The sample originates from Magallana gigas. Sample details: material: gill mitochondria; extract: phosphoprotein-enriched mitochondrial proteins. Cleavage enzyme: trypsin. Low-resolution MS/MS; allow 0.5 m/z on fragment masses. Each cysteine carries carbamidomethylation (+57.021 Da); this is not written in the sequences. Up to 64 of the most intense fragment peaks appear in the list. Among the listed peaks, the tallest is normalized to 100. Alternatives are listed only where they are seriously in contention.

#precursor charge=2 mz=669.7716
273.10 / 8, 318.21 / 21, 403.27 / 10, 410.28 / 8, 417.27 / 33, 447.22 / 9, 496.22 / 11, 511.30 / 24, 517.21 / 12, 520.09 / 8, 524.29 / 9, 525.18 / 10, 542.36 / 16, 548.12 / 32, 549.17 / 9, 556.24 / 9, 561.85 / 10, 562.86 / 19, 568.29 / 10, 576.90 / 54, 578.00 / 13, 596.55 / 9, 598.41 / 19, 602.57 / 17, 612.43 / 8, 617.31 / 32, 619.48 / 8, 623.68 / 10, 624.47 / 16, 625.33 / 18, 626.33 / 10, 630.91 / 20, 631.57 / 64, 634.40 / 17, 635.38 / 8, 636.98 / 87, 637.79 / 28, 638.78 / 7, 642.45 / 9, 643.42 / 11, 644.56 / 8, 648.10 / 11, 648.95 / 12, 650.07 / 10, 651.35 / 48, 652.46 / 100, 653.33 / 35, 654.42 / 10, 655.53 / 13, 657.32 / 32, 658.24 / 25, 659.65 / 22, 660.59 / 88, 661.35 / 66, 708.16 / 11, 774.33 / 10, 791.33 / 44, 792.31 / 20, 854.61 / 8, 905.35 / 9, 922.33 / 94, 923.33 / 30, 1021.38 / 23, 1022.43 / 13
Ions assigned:
ion	m/z
y8	922.33
precursor-H2O^2	660.59
y6	631.57
y10^2	576.90
y7	791.33
b4	417.27
b5	548.12
y8 iso1	923.33
y9^2	511.30
y9	1021.38
b3	318.21
y7 iso1	792.31
y9 iso1	1022.43
y5	517.21
b6	708.16
y4	403.27
y7-NH3	774.33
y8-NH3	905.35
b5 iso1	549.17
a5	520.09
y11^2	612.43
Proposed peptide: DAMVMCNNNGGR
Confidence: 99%
Modified residues: only the fixed ones
Formula: C49H83N19O19S3
Calculated monoisotopic mass: 1337.5275 Da
Share of listed intensity explained: 42%
Bond coverage: 8 of 11
Neutral mass: 1337.529 Da